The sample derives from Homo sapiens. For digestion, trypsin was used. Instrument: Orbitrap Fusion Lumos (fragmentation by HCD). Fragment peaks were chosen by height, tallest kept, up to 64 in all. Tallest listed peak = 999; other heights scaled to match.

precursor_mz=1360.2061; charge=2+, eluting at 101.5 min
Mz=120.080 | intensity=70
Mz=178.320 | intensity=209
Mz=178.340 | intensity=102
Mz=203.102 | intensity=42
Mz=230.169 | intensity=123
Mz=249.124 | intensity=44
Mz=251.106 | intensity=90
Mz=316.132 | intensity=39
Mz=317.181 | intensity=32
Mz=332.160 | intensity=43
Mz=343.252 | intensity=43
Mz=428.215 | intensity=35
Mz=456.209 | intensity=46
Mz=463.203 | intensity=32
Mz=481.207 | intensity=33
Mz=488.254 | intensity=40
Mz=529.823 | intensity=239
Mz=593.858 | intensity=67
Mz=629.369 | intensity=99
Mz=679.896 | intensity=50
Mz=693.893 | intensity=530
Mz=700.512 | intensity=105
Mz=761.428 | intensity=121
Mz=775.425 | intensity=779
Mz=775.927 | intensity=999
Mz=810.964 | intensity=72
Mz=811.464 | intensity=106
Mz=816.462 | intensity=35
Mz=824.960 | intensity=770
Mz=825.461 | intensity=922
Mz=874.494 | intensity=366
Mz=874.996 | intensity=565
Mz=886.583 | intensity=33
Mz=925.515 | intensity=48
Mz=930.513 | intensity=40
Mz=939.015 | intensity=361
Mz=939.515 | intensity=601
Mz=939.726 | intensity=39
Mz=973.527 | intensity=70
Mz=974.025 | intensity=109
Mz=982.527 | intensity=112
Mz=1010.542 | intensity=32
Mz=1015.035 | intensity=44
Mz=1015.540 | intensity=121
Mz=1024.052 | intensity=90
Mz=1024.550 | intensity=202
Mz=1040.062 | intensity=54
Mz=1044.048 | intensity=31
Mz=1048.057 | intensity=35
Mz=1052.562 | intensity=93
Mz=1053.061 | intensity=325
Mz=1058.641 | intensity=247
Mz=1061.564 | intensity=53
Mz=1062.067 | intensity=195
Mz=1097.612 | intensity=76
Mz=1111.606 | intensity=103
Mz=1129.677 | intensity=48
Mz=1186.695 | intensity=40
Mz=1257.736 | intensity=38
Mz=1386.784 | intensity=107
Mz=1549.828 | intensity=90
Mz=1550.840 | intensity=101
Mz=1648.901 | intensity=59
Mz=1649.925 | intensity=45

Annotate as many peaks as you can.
{"y2 +TM": 251.106, "b1 +[TMT6plex]-I": 343.252, "b2 +K[TMT6plex]": 700.512, "b3 +W": 886.583, "b5 +GD": 1058.641, "b6 +A": 1129.677, "b7 +G": 1186.695, "b8 +A": 1257.736, "b9 +E": 1386.784, "b10 +Y": 1549.828, "b10(2+)": 775.425, "b11 +V": 1648.901, "b11(2+)": 824.960, "b12(2+) +V": 874.494, "b13(2+) +E": 939.015, "b14(2+) +S": 982.527, "b16(2+) +TG": 1061.564, "y4-H2O": 481.207, "b14-H2O(2+)": 973.527, "b14-NH3(2+)": 974.025, "b15-H2O(2+)": 1024.052, "b15-NH3(2+)": 1024.550, "b16-H2O(2+)": 1052.562, "b16-NH3(2+)": 1053.061, "internal TT": 203.102, "internal FT": 249.124, "immonium F": 120.080, "tag ion": 230.169, "b10(2+) isotope": 775.927, "b11(2+) isotope": 825.461, "b12(2+) isotope": 874.996, "b13(2+) isotope": 939.515, "b10 isotope": 1550.840}

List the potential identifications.
1. [TMT6plex]-IK[TMT6plex]WGDAGAEYVVESTGVFTTM	0.99

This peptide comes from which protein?
Glyceraldehyde-3-phosphate dehydrogenase (GAPDH, P04406), residues 85 to 105.

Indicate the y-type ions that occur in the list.
y2.

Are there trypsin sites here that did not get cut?
Yes: after K2 (1 in all).